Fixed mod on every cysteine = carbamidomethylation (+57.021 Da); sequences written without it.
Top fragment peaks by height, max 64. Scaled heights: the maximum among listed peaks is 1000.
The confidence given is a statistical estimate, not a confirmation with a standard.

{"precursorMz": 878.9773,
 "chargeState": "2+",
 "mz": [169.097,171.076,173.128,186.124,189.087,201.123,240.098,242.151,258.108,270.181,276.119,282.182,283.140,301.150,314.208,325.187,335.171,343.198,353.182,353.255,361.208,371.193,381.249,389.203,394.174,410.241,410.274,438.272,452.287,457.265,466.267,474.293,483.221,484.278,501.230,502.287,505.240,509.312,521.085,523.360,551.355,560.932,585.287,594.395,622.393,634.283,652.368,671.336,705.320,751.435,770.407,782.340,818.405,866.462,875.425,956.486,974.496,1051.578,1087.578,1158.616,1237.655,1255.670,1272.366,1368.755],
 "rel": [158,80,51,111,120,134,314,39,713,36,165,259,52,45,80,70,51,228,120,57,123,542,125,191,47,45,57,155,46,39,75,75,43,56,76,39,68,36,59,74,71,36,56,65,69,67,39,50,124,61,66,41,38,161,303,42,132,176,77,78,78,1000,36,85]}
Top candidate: STSLLPAIVGLAEDGKW
ID confidence: 99%
Could also be: none found
Modifications: none
Monoisotopic mass: 1755.9407 Da
Error: -0.4 ppm
Intensity explained: 70%
Backbone bonds with an ion: 12 of 16
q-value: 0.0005
Protein: Probable serine/threonine-protein phosphatase PP2A regulatory subunit (paa-1, Q09543)
Residues whose order the peaks leave open: S1-T2, D14-W17
Annotation:
1255.670 → y_12
258.108 → b_3-18
371.193 → b_4-18
875.425 → y_8
282.182 → internal LPA
389.203 → b_4
276.119 → b_3
169.097 → internal PA
438.272 → internal PAIVG
201.123 → internal SL
974.496 → y_9
381.249 → internal PAIV
705.320 → y_6
361.208 → a_4
189.087 → b_2
186.124 → internal GK
1368.755 → y_13
314.208 → internal SLL
171.076 → b_2-18
1158.616 → y_11
1237.655 → y_12-18
1087.578 → y_10
474.293 → a_5
551.355 → internal PAIVGL
505.240 → y_4
634.283 → y_5
484.278 → b_5-18
173.128 → internal SL-28
301.150 → internal DGK
956.486 → y_9-18
652.368 → b_7-18
502.287 → b_5
242.151 → internal GLA
818.405 → y_7
270.181 → internal IVG

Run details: The sample under study is from Caenorhabditis elegans. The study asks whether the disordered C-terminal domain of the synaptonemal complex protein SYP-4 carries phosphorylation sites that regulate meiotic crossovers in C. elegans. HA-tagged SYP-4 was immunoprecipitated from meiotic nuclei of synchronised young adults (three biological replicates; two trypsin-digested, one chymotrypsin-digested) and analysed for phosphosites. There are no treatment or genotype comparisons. Experimental condition: strain: syp-4::ha(ie29); gfp::cosa-1(meIs8); genotype: HA-tagged SYP-4, GFP-tagged COSA-1; material: meiotic nuclei from germline; time: young adult (48 hours after L1); medium: peptone-enriched nematode growth medium with E. coli OP50; treatment: bait: anti-HA antibody (SYP-4::HA); extract: anti-HA immunoprecipitation, in-gel digestion. Digestion enzyme: chymotrypsin.